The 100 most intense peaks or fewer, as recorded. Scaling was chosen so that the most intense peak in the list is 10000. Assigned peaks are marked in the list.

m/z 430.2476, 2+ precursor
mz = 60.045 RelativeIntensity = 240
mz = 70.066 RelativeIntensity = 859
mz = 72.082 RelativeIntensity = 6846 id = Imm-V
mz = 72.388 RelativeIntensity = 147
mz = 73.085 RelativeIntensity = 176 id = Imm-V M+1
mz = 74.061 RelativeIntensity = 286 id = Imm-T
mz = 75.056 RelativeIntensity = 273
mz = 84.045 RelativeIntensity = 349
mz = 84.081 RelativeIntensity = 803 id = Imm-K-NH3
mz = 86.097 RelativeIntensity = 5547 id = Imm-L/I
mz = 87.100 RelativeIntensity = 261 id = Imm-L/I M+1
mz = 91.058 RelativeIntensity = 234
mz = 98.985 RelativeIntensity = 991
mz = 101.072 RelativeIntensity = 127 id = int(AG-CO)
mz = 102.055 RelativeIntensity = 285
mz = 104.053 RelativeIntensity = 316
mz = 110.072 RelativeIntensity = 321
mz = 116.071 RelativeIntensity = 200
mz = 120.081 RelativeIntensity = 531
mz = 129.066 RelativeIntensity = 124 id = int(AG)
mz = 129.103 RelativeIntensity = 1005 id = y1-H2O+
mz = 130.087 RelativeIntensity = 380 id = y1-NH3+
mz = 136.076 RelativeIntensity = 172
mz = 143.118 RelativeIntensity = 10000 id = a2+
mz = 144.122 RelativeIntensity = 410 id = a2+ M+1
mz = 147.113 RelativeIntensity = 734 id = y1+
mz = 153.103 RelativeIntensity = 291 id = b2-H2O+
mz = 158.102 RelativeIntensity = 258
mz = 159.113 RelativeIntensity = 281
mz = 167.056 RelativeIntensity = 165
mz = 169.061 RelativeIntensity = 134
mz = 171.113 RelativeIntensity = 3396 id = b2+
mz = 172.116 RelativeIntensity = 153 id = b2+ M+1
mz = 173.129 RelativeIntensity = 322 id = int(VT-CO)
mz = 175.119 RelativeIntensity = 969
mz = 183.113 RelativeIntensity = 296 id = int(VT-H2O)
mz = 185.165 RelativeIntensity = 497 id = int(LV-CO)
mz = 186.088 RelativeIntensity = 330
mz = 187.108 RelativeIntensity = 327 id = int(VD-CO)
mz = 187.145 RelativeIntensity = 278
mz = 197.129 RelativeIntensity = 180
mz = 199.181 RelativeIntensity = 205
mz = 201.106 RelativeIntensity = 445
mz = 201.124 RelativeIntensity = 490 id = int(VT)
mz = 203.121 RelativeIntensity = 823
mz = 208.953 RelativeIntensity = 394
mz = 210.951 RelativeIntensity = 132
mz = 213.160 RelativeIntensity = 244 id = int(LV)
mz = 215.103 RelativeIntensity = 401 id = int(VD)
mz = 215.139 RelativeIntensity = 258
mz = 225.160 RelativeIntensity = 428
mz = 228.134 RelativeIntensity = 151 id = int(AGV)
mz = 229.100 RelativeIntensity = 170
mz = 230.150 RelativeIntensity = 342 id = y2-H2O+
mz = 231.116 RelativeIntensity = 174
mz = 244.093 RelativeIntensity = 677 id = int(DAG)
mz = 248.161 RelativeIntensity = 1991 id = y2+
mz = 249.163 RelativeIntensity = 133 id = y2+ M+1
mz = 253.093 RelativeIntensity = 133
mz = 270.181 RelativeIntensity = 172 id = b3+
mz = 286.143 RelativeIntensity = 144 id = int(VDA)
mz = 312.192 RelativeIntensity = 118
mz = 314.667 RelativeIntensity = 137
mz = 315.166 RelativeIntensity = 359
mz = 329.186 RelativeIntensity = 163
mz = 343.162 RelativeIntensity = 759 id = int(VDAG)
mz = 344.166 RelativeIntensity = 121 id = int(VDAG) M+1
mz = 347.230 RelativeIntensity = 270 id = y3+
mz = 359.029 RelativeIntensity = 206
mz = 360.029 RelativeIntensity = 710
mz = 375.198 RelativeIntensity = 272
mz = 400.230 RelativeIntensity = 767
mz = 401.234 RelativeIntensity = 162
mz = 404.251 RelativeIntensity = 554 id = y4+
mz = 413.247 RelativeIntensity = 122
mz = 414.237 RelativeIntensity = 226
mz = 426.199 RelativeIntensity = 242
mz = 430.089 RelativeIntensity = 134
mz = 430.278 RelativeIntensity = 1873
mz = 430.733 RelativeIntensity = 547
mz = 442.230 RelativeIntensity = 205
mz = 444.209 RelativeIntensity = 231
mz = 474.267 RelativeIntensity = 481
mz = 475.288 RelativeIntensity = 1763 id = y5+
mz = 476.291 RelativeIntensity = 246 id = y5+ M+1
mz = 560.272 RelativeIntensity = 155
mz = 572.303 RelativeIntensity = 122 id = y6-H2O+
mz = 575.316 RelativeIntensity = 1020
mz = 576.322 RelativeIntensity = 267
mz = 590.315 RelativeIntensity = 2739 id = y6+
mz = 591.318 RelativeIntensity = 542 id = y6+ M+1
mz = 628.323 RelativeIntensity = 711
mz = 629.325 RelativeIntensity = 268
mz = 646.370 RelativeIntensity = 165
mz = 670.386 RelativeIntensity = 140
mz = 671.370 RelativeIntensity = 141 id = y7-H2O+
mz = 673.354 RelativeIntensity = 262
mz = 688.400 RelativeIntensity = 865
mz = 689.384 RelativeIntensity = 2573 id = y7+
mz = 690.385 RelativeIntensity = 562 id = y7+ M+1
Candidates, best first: {"GLVDAGVTK": 0.99}
Formula: C37H66N10O13
Monoisotopic mass: 858.4811 Da
Bond coverage: 7 of 8
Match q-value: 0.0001

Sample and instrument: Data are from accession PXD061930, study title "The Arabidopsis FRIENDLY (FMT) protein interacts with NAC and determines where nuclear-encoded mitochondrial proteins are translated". Sample organism: Arabidopsis thaliana. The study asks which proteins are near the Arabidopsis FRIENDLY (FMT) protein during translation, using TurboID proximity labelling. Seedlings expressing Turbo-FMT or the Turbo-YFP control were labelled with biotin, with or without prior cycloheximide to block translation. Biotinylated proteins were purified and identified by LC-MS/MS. Sample conditions: material: seedlings; time: 8 days growth, 6 h biotin labelling; medium: liquid medium; extract: streptavidin-purified biotinylated proteins, on-bead trypsin digest. enzyme=trypsin. Run on Q Exactive Plus.